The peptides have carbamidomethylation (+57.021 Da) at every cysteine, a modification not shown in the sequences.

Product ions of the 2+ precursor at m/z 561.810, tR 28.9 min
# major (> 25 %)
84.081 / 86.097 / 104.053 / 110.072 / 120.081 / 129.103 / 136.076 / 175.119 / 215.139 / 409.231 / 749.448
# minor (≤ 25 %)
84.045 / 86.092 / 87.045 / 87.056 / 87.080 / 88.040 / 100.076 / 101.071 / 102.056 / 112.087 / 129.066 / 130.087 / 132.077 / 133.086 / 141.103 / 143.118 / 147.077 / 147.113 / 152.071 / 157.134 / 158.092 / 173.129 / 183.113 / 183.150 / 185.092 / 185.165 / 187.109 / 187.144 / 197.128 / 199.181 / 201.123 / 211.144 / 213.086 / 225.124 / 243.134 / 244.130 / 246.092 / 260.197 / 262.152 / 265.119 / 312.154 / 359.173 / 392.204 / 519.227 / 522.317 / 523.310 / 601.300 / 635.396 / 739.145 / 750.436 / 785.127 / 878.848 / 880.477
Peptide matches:
1. EIMNIIPHR - 0.99
Molecular formula: C49H83N15O13S
Calculated mass: 1121.6015 Da
Intensity explained: 57%
Backbone bonds with an ion: 6 of 8
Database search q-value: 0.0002
Source protein: 3-hydroxyacyl-[acyl-carrier-protein] dehydratase FabZ (fabZ, B0MI44)
Labelled peaks:
- imm(E-H2O), 84.045
- imm(L/I), 86.097
- imm(N), 87.056
- a1, 102.056
- imm(M), 104.053
- imm(H), 110.072
- imm(R-NH3), 112.087
- y1-NH3, 158.092
- y1, 175.119
- int. IP-CO, 183.150
- int. IP, 211.144
- a2, 215.139
- b2-H2O, 225.124
- b2, 243.134
- int. MN, 246.092
- int. IMN, 359.173
- y3-NH3, 392.204
- y3, 409.231
- y4, 522.317
- b5, 601.300
- y5, 635.396
- y6, 749.448
- y7, 880.477

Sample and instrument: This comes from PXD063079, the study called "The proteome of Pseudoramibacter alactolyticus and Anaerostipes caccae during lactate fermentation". Species in the dataset: Anaerostipes caccae and Pseudoramibacter alactolyticus. Sample details: material: cells; time: mid-exponential phase. Digested with trypsin. For these measurements the instrument was Q Exactive and fragmentation was done by HCD.